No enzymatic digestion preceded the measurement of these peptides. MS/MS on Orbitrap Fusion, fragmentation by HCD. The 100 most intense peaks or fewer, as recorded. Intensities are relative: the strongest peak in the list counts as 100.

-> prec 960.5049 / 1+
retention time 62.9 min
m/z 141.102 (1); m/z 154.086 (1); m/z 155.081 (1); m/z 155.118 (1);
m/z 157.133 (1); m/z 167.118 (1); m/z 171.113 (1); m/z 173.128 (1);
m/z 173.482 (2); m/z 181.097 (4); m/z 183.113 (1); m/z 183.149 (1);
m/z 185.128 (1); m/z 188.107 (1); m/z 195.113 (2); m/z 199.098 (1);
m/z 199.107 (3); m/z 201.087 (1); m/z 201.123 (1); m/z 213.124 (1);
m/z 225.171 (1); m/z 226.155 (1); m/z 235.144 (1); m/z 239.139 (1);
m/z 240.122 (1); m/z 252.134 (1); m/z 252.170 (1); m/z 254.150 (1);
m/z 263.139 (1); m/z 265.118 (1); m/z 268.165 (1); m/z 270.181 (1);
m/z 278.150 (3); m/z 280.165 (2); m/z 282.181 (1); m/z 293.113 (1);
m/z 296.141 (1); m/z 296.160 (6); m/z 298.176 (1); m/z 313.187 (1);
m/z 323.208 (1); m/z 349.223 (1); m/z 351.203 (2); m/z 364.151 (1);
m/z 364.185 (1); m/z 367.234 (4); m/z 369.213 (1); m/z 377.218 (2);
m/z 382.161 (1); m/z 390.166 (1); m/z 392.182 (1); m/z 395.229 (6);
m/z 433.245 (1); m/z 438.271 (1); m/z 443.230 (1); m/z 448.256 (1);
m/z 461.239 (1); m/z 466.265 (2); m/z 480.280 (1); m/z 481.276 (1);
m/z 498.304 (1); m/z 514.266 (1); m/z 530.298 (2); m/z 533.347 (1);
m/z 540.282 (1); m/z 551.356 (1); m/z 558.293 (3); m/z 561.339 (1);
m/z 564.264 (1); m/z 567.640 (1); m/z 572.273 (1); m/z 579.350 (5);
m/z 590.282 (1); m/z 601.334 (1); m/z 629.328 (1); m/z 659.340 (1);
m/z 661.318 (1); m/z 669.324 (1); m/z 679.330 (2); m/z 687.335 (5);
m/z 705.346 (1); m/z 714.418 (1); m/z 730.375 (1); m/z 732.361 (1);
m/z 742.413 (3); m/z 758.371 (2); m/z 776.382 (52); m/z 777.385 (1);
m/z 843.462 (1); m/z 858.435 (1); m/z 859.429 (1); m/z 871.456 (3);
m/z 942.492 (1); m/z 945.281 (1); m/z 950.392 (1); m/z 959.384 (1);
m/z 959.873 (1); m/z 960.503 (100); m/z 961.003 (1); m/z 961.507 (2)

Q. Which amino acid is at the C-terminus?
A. A, alanine.

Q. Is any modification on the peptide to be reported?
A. No modifications to list.

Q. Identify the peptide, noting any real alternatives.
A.
  ALPPTVYEA [99%]

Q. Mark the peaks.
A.
m/z 960.50: precursor
m/z 776.38: y7
m/z 395.23: internal PPTV
m/z 296.16: internal PPT
m/z 579.35: b6
m/z 687.34: internal PPTVYE
m/z 181.10: internal PT-H2O
m/z 558.29: internal PPTVY
m/z 871.46: b8
m/z 199.11: internal PT
m/z 278.15: internal PPT-H2O
m/z 742.41: b7
m/z 758.37: y7-H2O
m/z 280.17: internal PTV-H2O
m/z 679.33: y6
m/z 195.11: internal PP
m/z 961.51: precursor iso1
m/z 298.18: internal PTV
m/z 293.11: internal YE
m/z 171.11: internal PT-CO
m/z 201.09: y2-H2O
m/z 265.12: internal YE-CO
m/z 167.12: internal PP-CO
m/z 173.13: internal TV-CO
m/z 551.36: a6
m/z 561.34: b6-H2O
m/z 157.13: a2
m/z 590.28: internal PTVYE
m/z 942.49: precursor-H2O
m/z 201.12: internal TV
m/z 235.14: internal VY-CO
m/z 777.39: y7 iso1
m/z 461.24: internal PTVY
m/z 185.13: b2
m/z 714.42: a7
m/z 382.16: y3
m/z 843.46: a8
m/z 282.18: b3
m/z 263.14: internal VY
m/z 480.28: b5
m/z 661.32: y6-H2O
m/z 364.15: y3-H2O
m/z 392.18: internal VYE
m/z 183.11: internal TV-H2O
m/z 364.19: internal TVY
m/z 564.26: y5-H2O

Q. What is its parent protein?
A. Glucose-6-phosphate 1-dehydrogenase (G6PD, P11413), residues 141 to 149.